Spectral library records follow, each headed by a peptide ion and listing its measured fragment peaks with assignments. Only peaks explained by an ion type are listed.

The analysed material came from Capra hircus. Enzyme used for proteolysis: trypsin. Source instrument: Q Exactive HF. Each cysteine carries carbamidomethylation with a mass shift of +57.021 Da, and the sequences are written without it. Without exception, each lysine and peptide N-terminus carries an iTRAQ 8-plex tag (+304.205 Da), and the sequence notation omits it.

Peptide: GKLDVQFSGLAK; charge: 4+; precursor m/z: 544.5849
{101.071, 9.1} Q immonium
{229.118, 4.3} internal LD
{305.209, 10.8} whole tag
{397.768, 19.7} b2++
{451.316, 30.6} y1
{454.310, 9.2} b3++
{511.824, 100.0} b4++
{522.353, 30.8} y2
{561.358, 21.9} b5++
{625.387, 34.6} b6++
{692.457, 5.2} y4
{733.430, 4.8} b8-H2O++
{770.952, 4.7} b9++
Confidence in the match: 0.99